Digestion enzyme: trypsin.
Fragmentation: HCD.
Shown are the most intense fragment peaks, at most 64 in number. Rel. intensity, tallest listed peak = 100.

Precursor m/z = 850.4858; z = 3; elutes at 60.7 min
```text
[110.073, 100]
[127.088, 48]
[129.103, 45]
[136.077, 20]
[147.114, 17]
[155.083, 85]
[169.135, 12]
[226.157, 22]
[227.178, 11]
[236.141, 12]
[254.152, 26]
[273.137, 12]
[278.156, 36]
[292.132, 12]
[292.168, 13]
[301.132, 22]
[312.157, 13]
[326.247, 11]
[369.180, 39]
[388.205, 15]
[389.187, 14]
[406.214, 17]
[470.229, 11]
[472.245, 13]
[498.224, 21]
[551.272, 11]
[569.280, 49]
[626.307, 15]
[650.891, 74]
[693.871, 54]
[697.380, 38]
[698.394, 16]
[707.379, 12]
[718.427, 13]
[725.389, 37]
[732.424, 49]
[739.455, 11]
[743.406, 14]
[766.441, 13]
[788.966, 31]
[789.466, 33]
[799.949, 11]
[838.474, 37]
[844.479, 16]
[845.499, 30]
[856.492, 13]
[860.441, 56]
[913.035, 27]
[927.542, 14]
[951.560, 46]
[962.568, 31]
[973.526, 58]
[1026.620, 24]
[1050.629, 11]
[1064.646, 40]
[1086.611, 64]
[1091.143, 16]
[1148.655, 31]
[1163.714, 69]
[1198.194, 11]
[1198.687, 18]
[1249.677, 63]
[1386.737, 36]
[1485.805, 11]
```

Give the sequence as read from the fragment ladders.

The precursor, m/z 850.4858 with charge state 3+, has neutral mass 2548.436 Da.

The y ladder begins at 19.018 (water plus a proton) and is read from the C-terminus:
y1 147.114: +128.096 = K
y2 278.156: +131.042 = M
y3 406.214: +128.058 = Q
y4 569.280: +163.066 = Y
y5 697.380: +128.100 = K
y6 860.441: +163.061 = Y
y7 973.526: +113.085 = L/I
y8 1086.611: +113.085 = L/I
y9 1249.677: +163.066 = Y
y10 1386.737: +137.060 = H
y11 1485.805: +99.068 = V
End of the y ladder to MH+: 1063.64 = an unresolved gap

With a proton (1.007) as the starting point, the b ladder from the N-terminus reads:
b2 155.083: +154.076 = a mass that would fit G + P
b3 254.152: +99.069 = V
b4 369.180: +115.028 = D
b5 498.224: +129.044 = E
b7 725.389: +227.165 = a mass that would fit K + V
b8 838.474: +113.085 = L/I
b9 951.560: +113.086 = L/I
b10 1064.646: +113.086 = L/I
b11 1163.714: +99.068 = V

Combined: {154.076}VDE{227.165}LLLVHYLLYKYQMK. These steps give only the mass of each gap. L stands for leucine or isoleucine, which have the same mass.

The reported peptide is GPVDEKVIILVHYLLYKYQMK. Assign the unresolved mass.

154.076: GP, 154.074 by calculation
227.165: KV, 227.163 by calculation
The peptide's calculated mass is 2548.413 Da.

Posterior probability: 99%
Marked peaks: {"110.073": "Imm-H", "127.088": "a2", "129.103": "y1-H2O", "136.077": "Imm-Y", "147.114": "y1", "155.083": "b2", "226.157": "a3", "227.178": "II internal", "236.141": "b3-H2O", "254.152": "b3", "273.137": "HY-CO internal", "278.156": "y2", "292.132": "YQ internal", "292.168": "YK internal", "301.132": "HY internal", "312.157": "PVD internal", "326.247": "VII internal", "369.180": "b4", "388.205": "y3-H2O", "389.187": "y3-NH3", "406.214": "y3", "470.229": "a5", "472.245": "VDEK internal", "498.224": "b5", "551.272": "y4-H2O", "569.280": "y4", "650.891": "b12 2+", "693.871": "y10 2+", "697.380": "y5", "707.379": "b7-H2O", "725.389": "b7", "732.424": "b13 2+", "743.406": "y11 2+", "788.966": "b14 2+", "789.466": "b14 2+ iso1", "799.949": "y12 2+", "838.474": "b8", "844.479": "precursor-H2O 3+", "856.492": "y13 2+", "860.441": "y6", "913.035": "y14 2+", "951.560": "b9", "962.568": "y15 2+", "973.526": "y7", "1026.620": "y16 2+", "1064.646": "b10", "1086.611": "y8", "1091.143": "y17 2+", "1148.655": "y18 2+", "1163.714": "b11", "1198.194": "y19 2+", "1198.687": "y19 2+ iso1", "1249.677": "y9", "1386.737": "y10", "1485.805": "y11"}